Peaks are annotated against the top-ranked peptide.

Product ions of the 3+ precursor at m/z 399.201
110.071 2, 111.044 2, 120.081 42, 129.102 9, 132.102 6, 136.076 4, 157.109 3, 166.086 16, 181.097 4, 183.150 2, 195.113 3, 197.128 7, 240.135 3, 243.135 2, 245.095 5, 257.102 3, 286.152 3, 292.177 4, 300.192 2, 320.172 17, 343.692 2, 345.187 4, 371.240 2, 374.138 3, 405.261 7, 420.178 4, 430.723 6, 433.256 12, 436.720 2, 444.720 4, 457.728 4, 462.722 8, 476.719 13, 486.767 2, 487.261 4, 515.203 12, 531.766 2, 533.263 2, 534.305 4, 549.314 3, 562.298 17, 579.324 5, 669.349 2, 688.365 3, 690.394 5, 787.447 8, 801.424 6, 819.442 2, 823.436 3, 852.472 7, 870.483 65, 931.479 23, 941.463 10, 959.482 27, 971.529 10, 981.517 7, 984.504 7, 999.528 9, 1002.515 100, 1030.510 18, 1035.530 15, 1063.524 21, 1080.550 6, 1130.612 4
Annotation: immonium F at 120.081 | y1 at 166.086 | b2 at 286.152 | b5^2 at 343.692 | a3 at 371.240 | b7^2 at 436.720 | b5-NH3 at 669.349 | a8 at 931.479 | b8-H2O at 941.463 | b8 at 959.482 | a9 at 1002.515 | b9 at 1030.510
Possible identities:
- REIMREGSAF: 99%
PTMs: none
Elemental formula: C50H82N16O16S
Calculated mass: 1194.5815 Da
Intensity explained: 40%
Bonds covered: 5 of 9
Protein: Double-strand-break repair protein rad21 homolog (RAD21, O60216)
Residues: 168-177
Observed mass: 1194.581 Da
Probable second peptide in the scan: RYLEKPM(ox)EI/3 at m/z 398.88, with y1 at 132.102 | b2 at 320.172 | b3 at 433.256 | b4 at 562.298 | b5 at 690.394 | b6 at 787.447 | b8 at 1063.524

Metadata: In terms of species, the sample is from Homo sapiens. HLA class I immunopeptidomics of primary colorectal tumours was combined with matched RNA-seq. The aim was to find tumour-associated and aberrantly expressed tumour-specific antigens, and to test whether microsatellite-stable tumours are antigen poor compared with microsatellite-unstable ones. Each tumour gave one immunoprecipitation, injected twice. Conditions of this sample: material: primary tumor tissue (large intestine); clinical group: colorectal adenocarcinoma; extract: HLA class I peptides (W6/32 immunoprecipitation). Undigested sample; no protease applied. Analysis was carried out on Orbitrap Ascend.